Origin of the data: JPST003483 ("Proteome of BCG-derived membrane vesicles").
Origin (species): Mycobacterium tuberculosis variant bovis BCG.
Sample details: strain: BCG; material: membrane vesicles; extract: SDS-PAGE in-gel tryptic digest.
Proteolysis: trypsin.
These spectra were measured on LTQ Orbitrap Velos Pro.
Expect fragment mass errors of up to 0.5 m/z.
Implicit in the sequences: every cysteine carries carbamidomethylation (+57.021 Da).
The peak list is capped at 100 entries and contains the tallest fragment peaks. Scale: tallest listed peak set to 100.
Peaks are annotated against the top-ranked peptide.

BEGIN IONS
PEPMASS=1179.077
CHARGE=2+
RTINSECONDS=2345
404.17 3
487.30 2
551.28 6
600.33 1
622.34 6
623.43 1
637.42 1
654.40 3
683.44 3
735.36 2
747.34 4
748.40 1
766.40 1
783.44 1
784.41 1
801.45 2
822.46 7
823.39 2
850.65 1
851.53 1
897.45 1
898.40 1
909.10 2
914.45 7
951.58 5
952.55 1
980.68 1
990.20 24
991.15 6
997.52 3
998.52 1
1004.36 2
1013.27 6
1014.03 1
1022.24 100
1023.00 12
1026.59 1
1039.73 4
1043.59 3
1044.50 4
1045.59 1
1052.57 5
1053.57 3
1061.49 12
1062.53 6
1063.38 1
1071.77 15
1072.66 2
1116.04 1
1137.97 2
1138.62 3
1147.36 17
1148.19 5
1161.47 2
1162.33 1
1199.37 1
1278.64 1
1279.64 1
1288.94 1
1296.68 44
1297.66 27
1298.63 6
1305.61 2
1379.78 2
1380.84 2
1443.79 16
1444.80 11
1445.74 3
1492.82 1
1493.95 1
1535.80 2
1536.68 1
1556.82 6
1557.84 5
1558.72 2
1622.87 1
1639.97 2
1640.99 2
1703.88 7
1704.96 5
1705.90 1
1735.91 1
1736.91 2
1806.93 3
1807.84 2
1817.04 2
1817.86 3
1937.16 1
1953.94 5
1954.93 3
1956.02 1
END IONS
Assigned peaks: 404.17 [y4]; 551.28 [y5]; 622.34 [y6]; 623.43 [y6 M+1]; 654.40 [b6]; 735.36 [y7]; 822.46 [y8]; 823.39 [y8 M+1]; 914.45 [b8]; 951.58 [y9]; 952.55 [y9 M+1]; 1022.24 [y18 2+]; 1043.59 [b9-H2O]; 1044.50 [b9-NH3]; 1045.59 [b9-NH3 M+1]; 1052.57 [y10]; 1053.57 [y10 M+1]; 1061.49 [b9]; 1062.53 [b9 M+1]; 1071.77 [y19 2+]; 1296.68 [y12]; 1297.66 [y12 M+1]; 1305.61 [b11]; 1443.79 [y13]; 1444.80 [y13 M+1]; 1535.80 [b13]; 1536.68 [b13 M+1]; 1556.82 [y14]; 1557.84 [y14 M+1]; 1703.88 [y15]; 1704.96 [y15 M+1]; 1806.93 [b16]; 1807.84 [b16 M+1]; 1817.04 [y16]; 1817.86 [y16 M+1]; 1953.94 [b17]; 1954.93 [b17 M+1]
Best candidate: TNVPELM(+15.99)IM(+15.99)PFTESLAFGATR
Conf.: high
PTMs: oxidation on M7 and oxidation on M9
Elemental formula: C104H165N25O33S2
Calculated mass: 2356.1443 Da
Share of listed intensity explained: 69%
Cleavages seen: 14 of 20
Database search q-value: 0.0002
Protein match: Putative amidase AmiB2 (amiB2, P9WQ97)
Position in protein: 123-143
Taxon: Mycobacterium tuberculosis
Neutral mass: 2356.139 Da